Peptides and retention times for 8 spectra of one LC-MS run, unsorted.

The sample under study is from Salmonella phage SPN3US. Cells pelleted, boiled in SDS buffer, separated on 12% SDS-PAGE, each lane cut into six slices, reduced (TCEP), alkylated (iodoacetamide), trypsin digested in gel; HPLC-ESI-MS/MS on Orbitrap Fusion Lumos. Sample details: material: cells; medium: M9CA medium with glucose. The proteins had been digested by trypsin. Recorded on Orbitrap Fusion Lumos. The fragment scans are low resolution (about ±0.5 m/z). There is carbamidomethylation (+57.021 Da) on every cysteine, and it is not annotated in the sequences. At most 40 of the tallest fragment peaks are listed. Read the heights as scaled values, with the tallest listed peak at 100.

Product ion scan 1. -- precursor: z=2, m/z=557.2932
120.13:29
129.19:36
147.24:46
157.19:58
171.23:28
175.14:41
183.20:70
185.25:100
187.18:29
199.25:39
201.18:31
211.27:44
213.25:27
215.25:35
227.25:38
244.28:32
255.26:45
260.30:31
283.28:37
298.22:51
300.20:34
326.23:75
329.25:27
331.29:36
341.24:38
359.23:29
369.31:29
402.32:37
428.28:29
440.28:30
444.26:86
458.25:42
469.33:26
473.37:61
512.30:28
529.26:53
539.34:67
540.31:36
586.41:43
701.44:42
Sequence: (-17.03)-QVDSDLAAALK
Estimated confidence: 0.99
What each peak is:
b3 326.23
a2 183.20
y5 473.37
a3 298.22
y1 147.24
b2 211.27
y6 586.41
y7 701.44
y4 402.32
y1-H2O 129.19
y3 331.29
y2 260.30
Recorded at 68.5 min

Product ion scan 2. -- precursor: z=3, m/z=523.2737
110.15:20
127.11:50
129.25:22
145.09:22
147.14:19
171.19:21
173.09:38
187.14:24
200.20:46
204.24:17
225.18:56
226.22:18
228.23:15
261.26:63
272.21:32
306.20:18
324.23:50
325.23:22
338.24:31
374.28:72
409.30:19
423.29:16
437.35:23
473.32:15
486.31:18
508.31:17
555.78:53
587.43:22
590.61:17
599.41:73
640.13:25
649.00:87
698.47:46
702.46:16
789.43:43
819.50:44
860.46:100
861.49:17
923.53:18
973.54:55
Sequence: GDVVSHIASDNVLGGK
Estimated confidence: 0.99
What each peak is:
y9 860.46
y13++ 649.00
y12++ 599.41
y4 374.28
y3 261.26
y10 973.54
y11++ 555.78
y14++ 698.47
y8 789.43
b2 173.09
b3 272.21
y2-NH3 187.14
a2 145.09
y6 587.43
imm. H 110.15
y1 147.14
y9 isotope 861.49
y2 204.24
y7 702.46
y5 473.32
Recorded at 54.9 min

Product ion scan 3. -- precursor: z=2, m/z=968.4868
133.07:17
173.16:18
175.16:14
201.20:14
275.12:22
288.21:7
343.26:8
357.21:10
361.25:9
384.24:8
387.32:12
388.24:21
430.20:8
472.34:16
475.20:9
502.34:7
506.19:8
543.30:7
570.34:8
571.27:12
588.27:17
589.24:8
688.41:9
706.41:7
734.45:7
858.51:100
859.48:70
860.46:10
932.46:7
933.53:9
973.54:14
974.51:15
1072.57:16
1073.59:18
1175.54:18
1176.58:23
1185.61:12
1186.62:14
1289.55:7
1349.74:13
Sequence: SLCNLYIVDPCVDIVR
Estimated confidence: 0.99
What each peak is:
y7 858.51
y7 isotope 859.48
b10 1175.54
a2 173.16
b5 588.27
y9 1072.57
b2 201.20
y8 973.54
y1 175.16
b5-NH3 571.27
y10 1185.61
y3 387.32
b3 361.25
b4 475.20
b5 isotope 589.24
b5-H2O 570.34
b3-H2O 343.26
b6-NH3 734.45
y4 502.34
Recorded at 84.0 min

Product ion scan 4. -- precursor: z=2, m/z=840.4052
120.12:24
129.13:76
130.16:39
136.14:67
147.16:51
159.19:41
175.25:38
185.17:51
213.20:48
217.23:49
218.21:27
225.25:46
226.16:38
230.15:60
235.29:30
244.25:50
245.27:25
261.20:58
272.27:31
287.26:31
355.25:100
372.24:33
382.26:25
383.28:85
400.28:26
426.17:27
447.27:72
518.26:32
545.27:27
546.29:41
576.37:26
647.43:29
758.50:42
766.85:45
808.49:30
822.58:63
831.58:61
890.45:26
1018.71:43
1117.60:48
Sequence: QTGLYVQDQAEWNK
Estimated confidence: 0.99
What each peak is:
b4-NH3 383.28
y1-H2O 129.13
y3 447.27
imm. Y 136.14
precursor-H2O++ 831.58
b2 230.15
y2 261.20
y1 147.16
y9 1117.60
b2-NH3 213.20
b5-NH3 546.29
imm. W 159.19
a4 372.24
b3 287.26
y5 647.43
b5-H2O 545.27
y4 576.37
b4 400.28
y7 890.45
b4-H2O 382.26
Recorded at 56.8 min

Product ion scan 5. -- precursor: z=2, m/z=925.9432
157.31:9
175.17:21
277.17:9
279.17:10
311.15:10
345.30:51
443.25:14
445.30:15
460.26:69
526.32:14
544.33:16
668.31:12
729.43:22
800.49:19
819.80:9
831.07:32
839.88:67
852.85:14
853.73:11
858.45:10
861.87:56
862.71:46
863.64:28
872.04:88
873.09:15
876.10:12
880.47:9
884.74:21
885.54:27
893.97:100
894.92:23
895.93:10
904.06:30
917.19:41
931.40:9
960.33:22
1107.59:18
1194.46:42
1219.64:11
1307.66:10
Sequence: AGSSGLAISFCAPEEAQR
Estimated confidence: 0.90
What each peak is:
y16++ 861.87
y10 1194.46
precursor-H2O++ 917.19
y6 729.43
y8 960.33
y1 175.17
y7 800.49
y9 1107.59
b7 544.33
a6 445.30
b7-H2O 526.32
b13 1219.64
y11 1307.66
Recorded at 67.5 min

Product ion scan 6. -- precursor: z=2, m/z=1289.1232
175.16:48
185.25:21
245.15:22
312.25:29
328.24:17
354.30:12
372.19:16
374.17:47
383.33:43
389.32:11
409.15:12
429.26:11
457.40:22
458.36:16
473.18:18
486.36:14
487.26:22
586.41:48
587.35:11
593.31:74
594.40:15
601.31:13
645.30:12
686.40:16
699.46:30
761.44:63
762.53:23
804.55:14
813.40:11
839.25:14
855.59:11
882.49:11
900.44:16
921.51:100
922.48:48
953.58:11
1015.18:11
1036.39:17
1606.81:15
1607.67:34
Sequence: IVDEELNSAPICSLDCPAPIAHR
Estimated confidence: 0.99
What each peak is:
y8 921.51
y5 593.31
y7 761.44
y8 isotope 922.48
b5 586.41
y1 175.16
y3 383.33
b6 699.46
y2 312.25
y7 isotope 762.53
b4 457.40
a2 185.25
y9 1036.39
b3 328.24
b8 900.44
y5 isotope 594.40
y14 1606.81
b5 isotope 587.35
b8-H2O 882.49
b9-H2O 953.58
a4 429.26
b7 813.40
Recorded at 67.8 min

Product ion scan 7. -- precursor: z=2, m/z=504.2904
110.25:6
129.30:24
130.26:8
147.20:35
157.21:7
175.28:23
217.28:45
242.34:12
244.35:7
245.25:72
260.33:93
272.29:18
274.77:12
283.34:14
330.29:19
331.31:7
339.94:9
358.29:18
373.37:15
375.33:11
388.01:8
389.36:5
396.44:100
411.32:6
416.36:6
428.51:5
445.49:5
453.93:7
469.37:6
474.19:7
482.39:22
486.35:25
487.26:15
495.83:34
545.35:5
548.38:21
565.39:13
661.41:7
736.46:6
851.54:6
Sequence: TDLIHRPR
Estimated confidence: 0.99
What each peak is:
y6++ 396.44
b2 217.28
y1 175.28
y4-NH3 548.38
b3 330.29
y2 272.29
y4++ 283.34
y4 565.39
y5++ 339.94
y7++ 453.93
y5-NH3 661.41
y1-H2O 157.21
y3-NH3 411.32
b6 736.46
imm. H 110.25
y3 428.51
Recorded at 34.3 min

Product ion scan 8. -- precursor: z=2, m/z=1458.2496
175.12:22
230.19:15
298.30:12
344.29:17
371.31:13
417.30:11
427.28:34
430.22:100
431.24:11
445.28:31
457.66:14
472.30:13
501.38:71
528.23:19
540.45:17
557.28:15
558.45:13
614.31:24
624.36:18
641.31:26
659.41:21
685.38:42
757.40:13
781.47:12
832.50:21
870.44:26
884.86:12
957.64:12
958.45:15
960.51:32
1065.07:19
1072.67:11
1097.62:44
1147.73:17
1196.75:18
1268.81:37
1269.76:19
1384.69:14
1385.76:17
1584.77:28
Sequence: TLTELTQTSGDALPYQVHQFAIAPASR
Estimated confidence: 0.99
What each peak is:
y4 430.22
y5 501.38
y10 1097.62
y7 685.38
b4-H2O 427.28
y9 960.51
b4 445.28
y14 1584.77
b6-H2O 641.31
b8-H2O 870.44
y6 614.31
y1 175.12
b6 659.41
y8 832.50
y20++ 1065.07
y11 1196.75
b11 1147.73
b5-H2O 540.45
b9-NH3 958.45
y16++ 884.86
b9-H2O 957.64
b3-H2O 298.30
a4 417.30
y4 isotope 431.24
Recorded at 80.4 min